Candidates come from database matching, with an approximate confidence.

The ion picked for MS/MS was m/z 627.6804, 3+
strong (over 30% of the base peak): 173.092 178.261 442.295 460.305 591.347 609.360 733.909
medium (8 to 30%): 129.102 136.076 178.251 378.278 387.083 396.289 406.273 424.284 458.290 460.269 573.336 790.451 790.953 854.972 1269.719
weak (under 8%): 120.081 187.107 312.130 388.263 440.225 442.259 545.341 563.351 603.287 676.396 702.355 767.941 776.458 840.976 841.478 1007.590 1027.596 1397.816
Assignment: SSHKYVPRAILVDLEPG
ID confidence: near certain
Also possible: none
Elemental formula: C85H137N23O25 | Monoisotopic mass: 1880.0156 Da | Backbone bonds with an ion: 8 of 16 | Source protein: Tubulin beta-3 chain (TUBB3, Q13509) | Protein positions: 55-71 | Species: Homo sapiens
Identified fragments:
mz,ion
136.08,Imm-Y
173.09,y2
312.13,b3
440.23,b4
603.29,b5
676.40,b12++
702.36,b6
733.91,b13++
790.45,b14++
790.95,b14++ iso1
854.97,b15++

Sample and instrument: The sample was taken from Homo sapiens. Sample details: material: brain tumor tissue; clinical group: medulloblastoma; extract: HLA class II immunoprecipitation (Tü39 and L243). No protease was used to prepare these peptides. Instrument: Orbitrap Fusion Lumos (fragmentation by HCD).